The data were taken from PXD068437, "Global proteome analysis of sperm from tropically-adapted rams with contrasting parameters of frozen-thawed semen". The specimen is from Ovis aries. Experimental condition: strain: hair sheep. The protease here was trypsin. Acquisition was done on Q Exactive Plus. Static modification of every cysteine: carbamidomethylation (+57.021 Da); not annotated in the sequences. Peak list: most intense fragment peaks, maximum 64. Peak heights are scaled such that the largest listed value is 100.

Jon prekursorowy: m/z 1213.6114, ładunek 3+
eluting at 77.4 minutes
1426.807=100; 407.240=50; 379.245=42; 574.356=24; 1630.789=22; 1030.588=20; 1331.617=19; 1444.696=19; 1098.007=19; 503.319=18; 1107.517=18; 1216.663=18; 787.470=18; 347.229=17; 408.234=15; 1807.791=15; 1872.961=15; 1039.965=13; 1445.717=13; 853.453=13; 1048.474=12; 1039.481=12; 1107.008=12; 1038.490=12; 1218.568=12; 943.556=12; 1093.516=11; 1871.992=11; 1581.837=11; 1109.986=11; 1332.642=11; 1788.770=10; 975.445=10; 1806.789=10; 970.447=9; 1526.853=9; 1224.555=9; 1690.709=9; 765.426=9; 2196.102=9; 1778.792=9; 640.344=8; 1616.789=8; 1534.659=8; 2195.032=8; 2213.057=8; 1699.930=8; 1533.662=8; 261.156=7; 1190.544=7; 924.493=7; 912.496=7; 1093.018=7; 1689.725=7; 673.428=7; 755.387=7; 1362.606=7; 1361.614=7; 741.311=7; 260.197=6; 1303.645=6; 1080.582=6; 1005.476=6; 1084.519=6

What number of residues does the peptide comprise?
A total of 35 residues.

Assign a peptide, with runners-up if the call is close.
LGVHPSSCHGWIIGEHGDSSVPLWSGVNVAGVSLK (confident, 99%)

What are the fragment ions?
260.197 is y2, 347.229 is y3, 379.245 is a4, 407.240 is b4, 503.319 is y5, 574.356 is y6, 640.344 is internal PLWSGV, 673.428 is y7, 787.470 is y8, 943.556 is y10, 970.447 is b18++, 975.445 is b9, 1030.588 is y11, 1048.474 is b20-H2O++, 1098.007 is b21-H2O++, 1107.008 is b21++, 1107.517 is b21++ 13C, 1216.663 is y12, 1218.568 is b11, 1303.645 is a12, 1331.617 is b12, 1426.807 is y14, 1444.696 is b13, 1616.789 is y31++, 1630.789 is b15, 1699.930 is y17, 1871.992 is y19, 2195.032 is b21-H2O, 2213.057 is b21

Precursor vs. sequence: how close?
The m/z calculates to 1213.6106, so the error is +0.7 ppm.

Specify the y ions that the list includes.
y2, y3, y5, y6, y7, y8, y10, y11, y12, y14, y17, y19 and y31.